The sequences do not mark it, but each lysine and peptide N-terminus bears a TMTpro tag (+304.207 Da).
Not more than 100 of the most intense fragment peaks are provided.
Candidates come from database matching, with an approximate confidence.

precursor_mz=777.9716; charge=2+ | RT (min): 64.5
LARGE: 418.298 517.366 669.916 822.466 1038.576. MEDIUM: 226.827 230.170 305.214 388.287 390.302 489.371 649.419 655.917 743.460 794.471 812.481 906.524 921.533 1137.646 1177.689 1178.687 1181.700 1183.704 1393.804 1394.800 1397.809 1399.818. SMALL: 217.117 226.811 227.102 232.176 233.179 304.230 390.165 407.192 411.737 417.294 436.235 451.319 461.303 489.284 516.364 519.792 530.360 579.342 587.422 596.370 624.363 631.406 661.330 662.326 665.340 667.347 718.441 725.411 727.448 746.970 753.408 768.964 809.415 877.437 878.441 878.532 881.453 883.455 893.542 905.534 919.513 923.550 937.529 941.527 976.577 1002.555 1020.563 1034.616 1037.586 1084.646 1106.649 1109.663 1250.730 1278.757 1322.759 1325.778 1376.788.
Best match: LVPEYKPT (very high, 99%)
Formula: C61[13C]14H121N11[15N]4O19
Calculated monoisotopic mass: 1553.9314 Da
Precursor mass error: -1.8 ppm
Explained intensity: 65%
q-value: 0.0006
From protein: Nucleotide sugar epimerase/dehydratase (wbpM, Q6MMD5)
Organism: Bdellovibrio bacteriovorus
Observed mass: 1553.929 Da
Order not shown by the fragments: none
What each peak is: [(217.117, "y2"), (649.419, "y3"), (812.481, "y4"), (941.527, "y5"), (1038.576, "y6"), (519.792, "y6²⁺"), (1137.646, "y7"), (418.298, "b1"), (517.366, "b2"), (743.460, "b4"), (906.524, "b5"), (669.916, "b6²⁺"), (718.441, "b7²⁺"), (631.406, "y3-H2O"), (794.471, "y4-H2O"), (1020.563, "y6-H2O"), (390.302, "a1"), (489.371, "a2"), (878.532, "a5"), (768.964, "p-H2O²⁺"), (227.102, "int. PE"), (390.165, "int. PEY"), (530.360, "int. KP"), (596.370, "int. YK"), (725.411, "int. EYK"), (822.466, "int. PEYK"), (919.513, "int. PEYKP"), (305.214, "tag ion")]

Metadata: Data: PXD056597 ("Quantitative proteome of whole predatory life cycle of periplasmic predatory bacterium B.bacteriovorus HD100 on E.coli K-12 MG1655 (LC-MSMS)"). Organism: Bdellovibrio bacteriovorus HD100. Recorded for this sample: strain: HD100 and K-12 MG1655; material: cell pellet; genotype: wild type; medium: Ca/HEPES buffer. Proteolysis: trypsin. The experiment used Orbitrap Fusion Lumos as its mass spectrometer.